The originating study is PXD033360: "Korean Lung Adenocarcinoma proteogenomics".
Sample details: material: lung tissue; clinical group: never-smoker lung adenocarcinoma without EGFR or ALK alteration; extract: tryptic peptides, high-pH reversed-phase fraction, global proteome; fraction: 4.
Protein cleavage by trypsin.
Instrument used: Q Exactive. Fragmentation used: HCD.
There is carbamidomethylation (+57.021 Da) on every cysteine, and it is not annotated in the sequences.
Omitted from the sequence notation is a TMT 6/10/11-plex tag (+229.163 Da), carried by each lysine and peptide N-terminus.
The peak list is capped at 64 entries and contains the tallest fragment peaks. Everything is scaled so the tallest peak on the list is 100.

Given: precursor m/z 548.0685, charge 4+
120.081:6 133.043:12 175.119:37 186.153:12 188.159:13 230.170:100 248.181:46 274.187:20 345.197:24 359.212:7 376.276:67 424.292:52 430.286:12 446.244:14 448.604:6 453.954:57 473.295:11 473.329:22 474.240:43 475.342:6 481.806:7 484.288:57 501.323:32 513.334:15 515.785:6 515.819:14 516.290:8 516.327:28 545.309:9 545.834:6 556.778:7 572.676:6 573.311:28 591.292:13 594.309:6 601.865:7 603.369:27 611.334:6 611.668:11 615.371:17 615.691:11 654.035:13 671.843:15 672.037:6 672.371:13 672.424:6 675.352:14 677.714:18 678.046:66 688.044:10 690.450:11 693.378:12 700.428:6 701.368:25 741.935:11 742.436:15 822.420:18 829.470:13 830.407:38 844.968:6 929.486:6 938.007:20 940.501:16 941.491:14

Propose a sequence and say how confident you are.
DEVQELRQDNKK (firm, 99%)

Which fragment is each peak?
tag ion	230.170
b1	345.197
y1	376.276
y3²⁺	424.292
a2	446.244
y7³⁺	453.954
y4-NH3²⁺	473.295
b2	474.240
y4²⁺	481.806
a3	545.309
y5²⁺	545.834
y10³⁺	572.676
b3	573.311
y6-NH3²⁺	615.371
y11³⁺	615.691
b9²⁺	671.843
b4	701.368
b5	830.407

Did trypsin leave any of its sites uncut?
2 missed: after R7 and K11.

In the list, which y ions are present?
y1, y3, y4, y5, y7, y10 and y11.